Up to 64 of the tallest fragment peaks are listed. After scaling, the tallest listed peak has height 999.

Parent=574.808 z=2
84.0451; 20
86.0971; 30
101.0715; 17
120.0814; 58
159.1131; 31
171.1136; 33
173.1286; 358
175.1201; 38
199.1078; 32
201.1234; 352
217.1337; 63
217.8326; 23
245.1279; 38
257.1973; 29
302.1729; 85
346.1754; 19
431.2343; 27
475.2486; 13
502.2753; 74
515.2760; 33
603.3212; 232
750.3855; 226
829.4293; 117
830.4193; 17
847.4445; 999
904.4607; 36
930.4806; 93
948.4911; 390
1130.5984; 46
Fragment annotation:
84.0451  immonium Q-NH3
101.0715  immonium Q
120.0814  immonium F
171.1136  internal TP-CO
173.1286  a2
175.1201  y1
199.1078  internal TP
201.1234  b2
217.1337  internal PF-CO
245.1279  internal PF
302.1729  b3
346.1754  internal TPF
431.2343  y3
502.2753  y4
515.2760  y9-H2O 2+
603.3212  y5
750.3855  y6
829.4293  y7-H2O
830.4193  y7-NH3
847.4445  y7
930.4806  y8-H2O
948.4911  y8
Likeliest peptide: TVTPFTAQQR [0.99]
Formula: C50H81N15O16; Theoretical neutral mass: 1147.5986 Da; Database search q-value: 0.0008; From protein: Myb-binding protein 1A (MYBBP1A, Q9BQG0); Position in protein: 561-570; Species: Homo sapiens; Residues the ladder does not order: T1-V2

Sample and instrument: Origin (species): Homo sapiens. Conditions of this sample: extract: MHC class I immunoprecipitated peptides. Enzyme field: none; sample not digested. MS instrument: orbitrap.